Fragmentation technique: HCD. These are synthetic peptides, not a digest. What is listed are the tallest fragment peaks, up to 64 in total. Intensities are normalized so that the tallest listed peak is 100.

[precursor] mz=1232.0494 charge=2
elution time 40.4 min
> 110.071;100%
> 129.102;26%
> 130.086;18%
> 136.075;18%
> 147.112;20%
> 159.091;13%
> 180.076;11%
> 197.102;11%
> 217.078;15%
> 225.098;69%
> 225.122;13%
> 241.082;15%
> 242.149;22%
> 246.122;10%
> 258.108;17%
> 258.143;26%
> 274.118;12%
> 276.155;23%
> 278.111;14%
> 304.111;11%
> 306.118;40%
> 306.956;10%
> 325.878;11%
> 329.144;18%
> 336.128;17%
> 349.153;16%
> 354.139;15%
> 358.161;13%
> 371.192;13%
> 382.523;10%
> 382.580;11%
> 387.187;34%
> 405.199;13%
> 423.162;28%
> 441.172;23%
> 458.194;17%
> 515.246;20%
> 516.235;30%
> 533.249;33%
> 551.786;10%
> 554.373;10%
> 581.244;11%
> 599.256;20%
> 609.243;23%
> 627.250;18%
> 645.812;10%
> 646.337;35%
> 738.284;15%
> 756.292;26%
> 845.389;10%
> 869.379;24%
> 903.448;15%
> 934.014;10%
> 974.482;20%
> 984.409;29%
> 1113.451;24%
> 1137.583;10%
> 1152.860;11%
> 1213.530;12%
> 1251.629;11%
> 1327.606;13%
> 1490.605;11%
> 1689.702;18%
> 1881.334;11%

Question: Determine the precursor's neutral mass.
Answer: The expression (m/z − 1.00728) × 2 evaluates to 2462.084 Da.

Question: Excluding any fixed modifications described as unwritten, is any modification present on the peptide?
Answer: No, none.

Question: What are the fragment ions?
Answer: 147.112 y(1)+ | 276.155 y(2)+ | 405.199 y(3)+ | 533.249 y(4)+ | 646.337 y(5)+ | 903.448 y(7)+ | 974.482 y(8)+ | 225.098 b(2)+ | 354.139 b(3)+ | 441.172 b(4)+ | 627.250 b(5)+ | 756.292 b(6)+ | 869.379 b(7)+ | 984.409 b(8)+ | 1113.451 b(9)+ | 1689.702 b(14)+ | 129.102 y(1)-H2O+ | 130.086 y(1)-NH3+ | 258.143 y(2)-H2O+ | 387.187 y(3)-H2O+ | 515.246 y(4)-H2O+ | 516.235 y(4)-NH3+ | 845.389 y(14)-H2O++ | 336.128 b(3)-H2O+ | 423.162 b(4)-H2O+ | 609.243 b(5)-H2O+ | 738.284 b(6)-H2O+ | 197.102 a(2)+ | 599.256 a(5)+ | 242.149 int. QL | 246.122 int. SW-CO | 258.108 int. EQ | 274.118 int. SW | 278.111 int. NY | 304.111 int. SES | 329.144 int. AEQ | 349.153 int. NYA | 358.161 int. ELD | 371.192 int. EQL | 110.071 immonium H | 136.075 immonium Y | 159.091 immonium W

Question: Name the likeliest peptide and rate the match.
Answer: HSESWELDEVNYAEQLQEEK
Estimated confidence: 0.99

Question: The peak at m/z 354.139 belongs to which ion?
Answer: The peak at m/z 354.139 comes from b(3)+, that is, the first 3 residues (HSE), charge 1+.

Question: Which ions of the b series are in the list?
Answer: b2, b3, b4, b5, b6, b7, b8, b9 and b14.

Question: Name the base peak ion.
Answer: m/z 110.071 is immonium H: the immonium ion of histidine.

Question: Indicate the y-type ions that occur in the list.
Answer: y1, y2, y3, y4, y5, y7 and y8.